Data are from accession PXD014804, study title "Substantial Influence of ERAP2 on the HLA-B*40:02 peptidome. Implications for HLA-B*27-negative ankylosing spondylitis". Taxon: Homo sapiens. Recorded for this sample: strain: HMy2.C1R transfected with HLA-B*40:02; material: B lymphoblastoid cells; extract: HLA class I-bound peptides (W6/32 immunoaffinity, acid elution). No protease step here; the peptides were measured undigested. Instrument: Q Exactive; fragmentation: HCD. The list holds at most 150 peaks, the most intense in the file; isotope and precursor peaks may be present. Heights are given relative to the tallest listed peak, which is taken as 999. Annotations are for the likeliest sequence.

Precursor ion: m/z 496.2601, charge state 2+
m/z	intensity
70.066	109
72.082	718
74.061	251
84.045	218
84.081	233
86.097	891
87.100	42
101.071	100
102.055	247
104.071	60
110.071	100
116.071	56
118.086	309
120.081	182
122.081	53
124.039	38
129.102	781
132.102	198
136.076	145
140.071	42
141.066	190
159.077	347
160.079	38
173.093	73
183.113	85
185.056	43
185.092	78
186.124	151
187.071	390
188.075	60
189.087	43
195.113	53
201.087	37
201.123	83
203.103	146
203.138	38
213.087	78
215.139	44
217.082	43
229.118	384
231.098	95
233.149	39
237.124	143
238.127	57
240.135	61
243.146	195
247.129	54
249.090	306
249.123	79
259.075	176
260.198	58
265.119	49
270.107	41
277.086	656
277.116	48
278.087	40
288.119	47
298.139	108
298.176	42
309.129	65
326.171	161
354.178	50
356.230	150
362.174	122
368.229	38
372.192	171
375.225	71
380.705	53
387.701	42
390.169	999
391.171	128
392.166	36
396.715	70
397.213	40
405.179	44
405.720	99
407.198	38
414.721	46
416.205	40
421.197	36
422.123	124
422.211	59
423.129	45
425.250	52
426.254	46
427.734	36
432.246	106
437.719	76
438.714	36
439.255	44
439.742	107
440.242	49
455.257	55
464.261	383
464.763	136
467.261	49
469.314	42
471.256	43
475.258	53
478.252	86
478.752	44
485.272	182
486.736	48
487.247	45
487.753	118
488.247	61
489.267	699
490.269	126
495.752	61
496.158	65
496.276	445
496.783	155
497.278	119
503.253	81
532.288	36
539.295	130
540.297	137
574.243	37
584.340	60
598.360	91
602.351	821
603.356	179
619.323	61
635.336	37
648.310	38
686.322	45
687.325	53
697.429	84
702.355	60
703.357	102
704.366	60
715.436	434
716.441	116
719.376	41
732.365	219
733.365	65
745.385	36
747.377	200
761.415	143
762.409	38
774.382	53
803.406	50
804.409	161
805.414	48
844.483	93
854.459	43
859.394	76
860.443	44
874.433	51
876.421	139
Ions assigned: V immonium (72.082) | E-H2O immonium (84.045) | K-NH3 immonium (84.081) | L/I immonium (86.097) | L/I immonium iso1 (87.100) | E immonium (102.055) | y1 (118.086) | int(GK) (186.124) | b2-CH4SO (213.087) | y2-H2O (229.118) | int(GGK) (243.146) | y2 (247.129) | a2 (249.090) | b2-H2O (259.075) | b2 (277.086) | b2 iso1 (278.087) | b3-CH4SO (326.171) | int(IGGK) (356.230) | a3 (362.174) | y3 (375.225) | b3 (390.169) | b3 iso1 (391.171) | y4 (432.246) | b8^2 (437.719) | b4-CH4SO (439.255) | p-CH4SO^2 (464.261) | p-CH4SO^2 iso1 (464.763) | y5-H2O (471.256) | a4 (475.258) | y5 (489.267) | y5 iso1 (490.269) | b5-CH4SO (496.276) | b5-CH4SO iso1 (497.278) | b4 (503.253) | y6-H2O (584.340) | y6 (602.351) | y6 iso1 (603.356) | y7-H2O (697.429) | y7 (715.436) | y7 iso1 (716.441) | b7 (745.385) | y8 (844.483) | b8 (874.433)
Possible identities:
  M(ox)EIIGGKEV	0.99
Chemical formula: C42H74N10O15S
Calculated monoisotopic mass: 990.5056 Da
Precursor error: +0.1 ppm
Explained intensity: 53%
Cleavages seen: 8 of 8
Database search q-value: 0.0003
Protein: Granzyme K (GZMK, P49863)
Position in protein: 25-33
Taxon: Homo sapiens
Measured neutral mass: 990.506 Da